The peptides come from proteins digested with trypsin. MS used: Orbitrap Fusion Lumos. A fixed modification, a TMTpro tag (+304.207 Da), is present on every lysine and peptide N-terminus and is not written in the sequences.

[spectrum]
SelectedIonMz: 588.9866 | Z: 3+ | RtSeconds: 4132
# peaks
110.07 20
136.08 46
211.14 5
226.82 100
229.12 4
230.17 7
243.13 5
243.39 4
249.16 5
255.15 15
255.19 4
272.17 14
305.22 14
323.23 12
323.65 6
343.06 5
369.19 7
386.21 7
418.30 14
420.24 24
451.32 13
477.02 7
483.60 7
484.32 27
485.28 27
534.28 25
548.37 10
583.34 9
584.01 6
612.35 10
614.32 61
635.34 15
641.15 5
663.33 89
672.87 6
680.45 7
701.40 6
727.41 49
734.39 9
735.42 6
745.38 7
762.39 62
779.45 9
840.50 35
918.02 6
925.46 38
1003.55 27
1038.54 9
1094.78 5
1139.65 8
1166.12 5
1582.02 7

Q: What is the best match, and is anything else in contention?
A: DNEVYLIEVNPR - 99%

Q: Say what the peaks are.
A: y2 at 272.17 | y3 at 386.21 | y4 at 485.28 | y5 at 614.32 | y6 at 727.41 | y7 at 840.50 | y8 at 1003.55 | b1 at 420.24 | b2 at 534.28 | b3 at 663.33 | b4 at 762.39 | b5 at 925.46 | b6 at 1038.54 | y2-NH3 at 255.15 | y3-NH3 at 369.19 | b4-NH3 at 745.38 | a3 at 635.34 | a4 at 734.39 | internal IE at 243.13 | Imm-Y at 136.08 | intact tag at 305.22